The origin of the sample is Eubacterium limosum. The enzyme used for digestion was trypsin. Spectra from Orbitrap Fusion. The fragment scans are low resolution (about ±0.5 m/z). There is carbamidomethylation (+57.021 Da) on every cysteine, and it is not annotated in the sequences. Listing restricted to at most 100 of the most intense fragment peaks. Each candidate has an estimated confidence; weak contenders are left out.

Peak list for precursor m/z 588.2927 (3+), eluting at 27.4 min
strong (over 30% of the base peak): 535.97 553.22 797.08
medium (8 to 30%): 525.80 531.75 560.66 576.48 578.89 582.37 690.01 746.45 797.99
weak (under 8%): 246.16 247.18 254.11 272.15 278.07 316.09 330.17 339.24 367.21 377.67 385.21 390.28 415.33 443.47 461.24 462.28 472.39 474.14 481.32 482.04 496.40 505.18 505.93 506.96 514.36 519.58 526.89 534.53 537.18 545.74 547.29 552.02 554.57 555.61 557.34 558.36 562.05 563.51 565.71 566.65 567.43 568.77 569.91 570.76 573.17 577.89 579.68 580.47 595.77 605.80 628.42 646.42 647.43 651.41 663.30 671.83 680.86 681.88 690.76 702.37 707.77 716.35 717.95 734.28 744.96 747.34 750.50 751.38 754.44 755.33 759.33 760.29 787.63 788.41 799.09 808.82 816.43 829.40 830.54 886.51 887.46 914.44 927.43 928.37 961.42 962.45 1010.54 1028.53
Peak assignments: y2 = 246.16 | y4 = 462.28 | y6 = 754.44 | y9^2+ = 560.66 | y10^2+ = 595.77 | y11^2+ = 646.42 | y12^2+ = 690.01 | y13^2+ = 746.45 | y14^2+ = 797.08 | y14^3+ = 531.75 | b3 = 272.15 | b5 = 472.39 | b12^2+ = 651.41 | y14-18^3+ = 525.80 | precursor-18^3+ = 582.37
Candidates:
1. GITISTAHVEYETDAR | secure
Modifications: none
Bond coverage: 9 of 15
Residues the ladder does not order: G1-I2, H8-E10, Y11-E12, T13-D14, A15-R16